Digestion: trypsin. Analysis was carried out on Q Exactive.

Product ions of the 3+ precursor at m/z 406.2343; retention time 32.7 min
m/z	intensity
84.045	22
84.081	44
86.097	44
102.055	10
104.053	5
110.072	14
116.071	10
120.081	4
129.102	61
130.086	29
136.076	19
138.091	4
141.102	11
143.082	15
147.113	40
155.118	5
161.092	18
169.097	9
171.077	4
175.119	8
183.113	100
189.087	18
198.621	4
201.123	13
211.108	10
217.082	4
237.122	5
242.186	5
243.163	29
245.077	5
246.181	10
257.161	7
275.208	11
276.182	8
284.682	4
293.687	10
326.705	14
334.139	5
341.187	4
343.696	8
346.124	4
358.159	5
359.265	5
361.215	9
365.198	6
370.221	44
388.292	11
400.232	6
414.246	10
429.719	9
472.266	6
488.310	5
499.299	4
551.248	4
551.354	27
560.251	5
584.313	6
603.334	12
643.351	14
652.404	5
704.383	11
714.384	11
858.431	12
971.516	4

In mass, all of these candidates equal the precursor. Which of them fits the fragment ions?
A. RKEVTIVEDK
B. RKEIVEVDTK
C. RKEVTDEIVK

C. A count of matched b and y ions gives 5 for A, 2 for B and 12 for C.

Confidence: high, 99%
Assignments: 84.045 = imm(E-H2O), 84.081 = imm(K-NH3), 86.097 = imm(L/I), 102.055 = imm(E), 129.102 = y1-H2O+, 130.086 = y1-NH3+, 147.113 = y1+, 198.621 = b3-H2O++, 246.181 = y2+, 257.161 = b4++, 346.124 = int TDE, 358.159 = int DEI, 359.265 = y3+, 365.198 = b6++, 400.232 = parent-H2O+++, 414.246 = b3+, 429.719 = b7++, 488.310 = y4+, 603.334 = y5+, 704.383 = y6+, 858.431 = b7+, 971.516 = b8+